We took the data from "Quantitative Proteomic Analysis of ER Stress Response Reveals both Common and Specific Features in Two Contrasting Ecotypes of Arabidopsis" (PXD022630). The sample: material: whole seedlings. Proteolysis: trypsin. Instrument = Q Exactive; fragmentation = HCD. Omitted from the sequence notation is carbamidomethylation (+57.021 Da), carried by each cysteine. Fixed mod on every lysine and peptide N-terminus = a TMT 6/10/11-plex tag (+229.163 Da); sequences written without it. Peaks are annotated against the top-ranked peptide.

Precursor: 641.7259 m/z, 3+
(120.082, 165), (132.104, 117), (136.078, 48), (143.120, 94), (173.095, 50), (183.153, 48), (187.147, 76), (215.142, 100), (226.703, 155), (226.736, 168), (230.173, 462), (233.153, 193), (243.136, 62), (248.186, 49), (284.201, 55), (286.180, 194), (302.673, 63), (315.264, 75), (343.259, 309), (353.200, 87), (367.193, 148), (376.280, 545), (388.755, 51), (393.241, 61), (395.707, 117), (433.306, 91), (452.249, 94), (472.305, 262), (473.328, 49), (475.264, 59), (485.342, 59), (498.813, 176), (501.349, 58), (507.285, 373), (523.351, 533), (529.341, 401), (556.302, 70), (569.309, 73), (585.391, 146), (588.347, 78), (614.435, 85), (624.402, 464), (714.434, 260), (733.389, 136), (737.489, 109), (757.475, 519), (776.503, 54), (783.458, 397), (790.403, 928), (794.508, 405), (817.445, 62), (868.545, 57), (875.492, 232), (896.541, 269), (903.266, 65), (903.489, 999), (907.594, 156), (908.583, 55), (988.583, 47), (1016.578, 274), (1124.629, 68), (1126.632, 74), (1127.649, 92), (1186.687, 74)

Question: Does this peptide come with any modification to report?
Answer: None to report.

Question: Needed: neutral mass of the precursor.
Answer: Take the m/z, subtract 1.00728, multiply what remains by 3, and you get 1922.156 Da.

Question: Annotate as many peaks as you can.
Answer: imm. F (120.082), imm. Y (136.078), int(LT-CO) (187.147), int(LT) (215.142), intact tag (230.173), int(GLI) (284.201), y(1) (376.280), y(5)-H2O^2 (388.755), b(1) (393.241), b(2) (507.285), y(2) (523.351), y(3) (624.402), b(4) (733.389), y(4) (737.489), y(5)-H2O (776.503), b(5) (790.403), y(5) (794.508), a(6) (875.492), b(6) (903.489), y(6) (907.594), y(6) isotope (908.583), a(7) (988.583), b(7) (1016.578), b(9) (1186.687)

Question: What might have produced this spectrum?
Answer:
- YNPEGLILGLTFK, 99%

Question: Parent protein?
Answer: Thiohydroximate-O-sulfate sulfur/sulfate-lyase (nitrile-forming) NSP4 (NSP4, O04316), residues 84 to 96.

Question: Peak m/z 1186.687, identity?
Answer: The peak at m/z 1186.687 belongs to b(9), i.e. the first 9 residues (YNPEGLILG), charge 1+.